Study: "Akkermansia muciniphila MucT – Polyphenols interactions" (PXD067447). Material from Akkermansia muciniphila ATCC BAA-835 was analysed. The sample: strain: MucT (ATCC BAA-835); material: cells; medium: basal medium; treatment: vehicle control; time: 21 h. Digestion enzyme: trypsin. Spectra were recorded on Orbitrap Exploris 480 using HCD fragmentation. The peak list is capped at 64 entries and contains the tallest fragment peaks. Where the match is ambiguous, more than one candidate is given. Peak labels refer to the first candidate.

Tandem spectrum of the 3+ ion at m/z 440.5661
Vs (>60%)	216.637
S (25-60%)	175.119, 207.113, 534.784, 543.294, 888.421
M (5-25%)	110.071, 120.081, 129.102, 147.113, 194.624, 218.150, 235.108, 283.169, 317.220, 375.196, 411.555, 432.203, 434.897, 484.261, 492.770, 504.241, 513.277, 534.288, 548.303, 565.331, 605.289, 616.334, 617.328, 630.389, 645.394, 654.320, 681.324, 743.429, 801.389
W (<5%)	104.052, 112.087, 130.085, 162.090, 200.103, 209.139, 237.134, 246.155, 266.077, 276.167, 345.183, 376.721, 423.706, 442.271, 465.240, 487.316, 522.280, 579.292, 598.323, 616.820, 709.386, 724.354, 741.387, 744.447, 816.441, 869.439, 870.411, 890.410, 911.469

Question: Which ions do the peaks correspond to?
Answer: Imm-R-NH3 = 112.09; a2 = 129.10; y1 = 175.12; y2 = 246.16; y3 = 375.20; y4 = 504.24; b6-H2O = 598.32; y5 = 605.29; b6 = 616.33; b8 = 816.44

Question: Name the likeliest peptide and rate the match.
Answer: GVEKTTVTEEAR (0.99)

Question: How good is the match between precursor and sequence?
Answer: Compared with the calculated m/z (440.5649), the error amounts to +2.7 ppm.

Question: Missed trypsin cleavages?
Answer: The chain stayed uncut after K4, which makes 1.

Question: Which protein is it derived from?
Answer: Type-4 uracil-DNA glycosylase (Amuc_0551, B2UP19), residues 21 to 32.

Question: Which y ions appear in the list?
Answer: y1, y2, y3, y4 and y5.